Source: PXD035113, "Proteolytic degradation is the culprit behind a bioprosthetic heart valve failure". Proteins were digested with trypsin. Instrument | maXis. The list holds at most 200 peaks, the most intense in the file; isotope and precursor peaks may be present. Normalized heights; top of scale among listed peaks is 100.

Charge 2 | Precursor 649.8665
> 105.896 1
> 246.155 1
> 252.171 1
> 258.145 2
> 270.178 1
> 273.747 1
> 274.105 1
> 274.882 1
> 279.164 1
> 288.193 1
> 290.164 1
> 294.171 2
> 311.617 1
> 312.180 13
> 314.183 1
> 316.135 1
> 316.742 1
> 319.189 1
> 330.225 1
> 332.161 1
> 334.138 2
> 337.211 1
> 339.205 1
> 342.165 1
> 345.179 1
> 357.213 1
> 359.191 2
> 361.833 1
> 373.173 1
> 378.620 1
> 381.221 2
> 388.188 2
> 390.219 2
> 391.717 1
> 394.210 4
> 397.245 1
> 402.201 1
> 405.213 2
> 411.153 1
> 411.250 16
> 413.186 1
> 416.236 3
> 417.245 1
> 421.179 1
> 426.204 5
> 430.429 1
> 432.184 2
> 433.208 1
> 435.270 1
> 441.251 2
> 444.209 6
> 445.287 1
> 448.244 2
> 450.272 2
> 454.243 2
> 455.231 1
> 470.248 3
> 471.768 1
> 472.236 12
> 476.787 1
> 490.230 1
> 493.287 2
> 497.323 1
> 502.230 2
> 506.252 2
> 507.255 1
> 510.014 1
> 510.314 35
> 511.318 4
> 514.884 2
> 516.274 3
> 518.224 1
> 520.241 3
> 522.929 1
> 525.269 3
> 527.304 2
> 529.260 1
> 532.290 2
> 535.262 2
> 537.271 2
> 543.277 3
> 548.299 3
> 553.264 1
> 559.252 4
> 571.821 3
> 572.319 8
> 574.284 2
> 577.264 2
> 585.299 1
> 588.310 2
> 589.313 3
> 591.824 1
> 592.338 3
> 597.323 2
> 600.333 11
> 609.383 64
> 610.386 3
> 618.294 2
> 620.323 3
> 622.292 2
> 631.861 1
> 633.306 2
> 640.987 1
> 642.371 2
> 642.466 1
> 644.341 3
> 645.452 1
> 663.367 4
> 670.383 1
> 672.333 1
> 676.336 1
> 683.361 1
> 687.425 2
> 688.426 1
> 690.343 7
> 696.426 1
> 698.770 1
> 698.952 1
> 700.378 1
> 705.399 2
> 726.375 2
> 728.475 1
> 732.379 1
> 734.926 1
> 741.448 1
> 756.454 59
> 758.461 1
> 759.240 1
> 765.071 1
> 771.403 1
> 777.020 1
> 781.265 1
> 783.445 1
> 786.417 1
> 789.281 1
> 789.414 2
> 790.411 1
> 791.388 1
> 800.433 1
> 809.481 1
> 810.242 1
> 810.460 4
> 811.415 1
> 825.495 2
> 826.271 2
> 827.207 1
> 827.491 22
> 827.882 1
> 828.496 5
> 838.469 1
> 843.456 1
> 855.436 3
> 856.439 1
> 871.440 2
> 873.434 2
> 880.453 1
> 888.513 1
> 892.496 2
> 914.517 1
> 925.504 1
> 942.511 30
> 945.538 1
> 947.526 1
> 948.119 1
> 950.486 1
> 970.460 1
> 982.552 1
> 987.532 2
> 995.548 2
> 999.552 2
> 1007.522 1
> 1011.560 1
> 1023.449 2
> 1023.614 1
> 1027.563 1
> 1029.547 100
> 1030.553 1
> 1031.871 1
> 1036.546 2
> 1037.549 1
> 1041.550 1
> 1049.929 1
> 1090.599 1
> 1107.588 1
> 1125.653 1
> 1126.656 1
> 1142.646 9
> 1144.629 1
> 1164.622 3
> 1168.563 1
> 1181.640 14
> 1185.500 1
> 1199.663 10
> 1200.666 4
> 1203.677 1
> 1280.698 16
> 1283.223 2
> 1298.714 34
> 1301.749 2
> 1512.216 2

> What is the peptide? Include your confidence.
VGLSDAFVVVHR
Confidence: firm, 99%

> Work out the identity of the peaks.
[(252.171, "b3-H2O"), (258.145, "int GLS"), (270.178, "b3"), (274.105, "int SDA"), (312.180, "y2"), (334.138, "int DAF"), (339.205, "b4-H2O"), (357.213, "b4"), (373.173, "int GLSD"), (411.250, "y3"), (433.208, "int DAFV"), (435.270, "int VVVH"), (471.768, "y8++"), (472.236, "b5"), (493.287, "y4-NH3"), (510.314, "y4"), (511.318, "y4 isotope"), (525.269, "b6-H2O"), (543.277, "b6"), (571.821, "y10++"), (591.824, "y11-NH3++"), (600.333, "y11++"), (609.383, "y5"), (610.386, "y5 isotope"), (672.333, "b7-H2O"), (690.343, "b7"), (756.454, "y6"), (771.403, "b8-H2O"), (789.414, "b8"), (790.411, "b8 isotope"), (810.460, "y7-NH3"), (827.491, "y7"), (828.496, "y7 isotope"), (925.504, "y8-NH3"), (942.511, "y8"), (987.532, "b10"), (1029.547, "y9"), (1030.553, "y9 isotope"), (1142.646, "y10"), (1181.640, "y11-H2O"), (1199.663, "y11"), (1200.666, "y11 isotope")]

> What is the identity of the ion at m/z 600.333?
mz=600.333; ion=y11++; description=the last 11 residues (GLSDAFVVVHR), charge 2+

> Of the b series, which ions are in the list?
b3, b4, b5, b6, b7, b8 and b10.

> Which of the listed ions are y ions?
y2, y3, y4, y5, y6, y7, y8, y9, y10 and y11.